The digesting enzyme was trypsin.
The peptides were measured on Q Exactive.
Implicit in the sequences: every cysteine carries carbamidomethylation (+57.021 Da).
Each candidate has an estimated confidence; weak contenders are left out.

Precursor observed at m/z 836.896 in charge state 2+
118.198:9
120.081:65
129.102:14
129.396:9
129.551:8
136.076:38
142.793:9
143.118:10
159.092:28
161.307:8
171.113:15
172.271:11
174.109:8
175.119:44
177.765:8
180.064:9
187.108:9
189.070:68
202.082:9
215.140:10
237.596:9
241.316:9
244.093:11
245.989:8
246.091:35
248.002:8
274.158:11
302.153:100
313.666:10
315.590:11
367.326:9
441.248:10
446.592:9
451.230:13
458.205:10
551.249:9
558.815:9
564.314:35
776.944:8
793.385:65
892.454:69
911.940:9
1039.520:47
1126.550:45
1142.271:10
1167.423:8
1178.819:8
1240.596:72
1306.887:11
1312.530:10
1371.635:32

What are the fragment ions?
- 175.12: y1 +R
- 451.23: y3 +FE
- 564.31: y4 +I
- 793.39: y6 +ND
- 892.45: y7 +V
- 1039.52: y8 +F
- 1126.55: y9 +S
- 1240.60: y10 +N
- 1371.64: y11 +M
- 189.07: b2 +MG
- 302.15: b3 +I
- 274.16: a3
- 143.12: GI-28 internal
- 171.11: GI internal
- 202.08: NS internal
- 246.09: MN internal
- 120.08: F immonium

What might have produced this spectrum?
MGIMNSFVNDIFER
Posterior probability: 0.99

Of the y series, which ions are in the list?
y1, y3, y4, y6, y7, y8, y9, y10 and y11.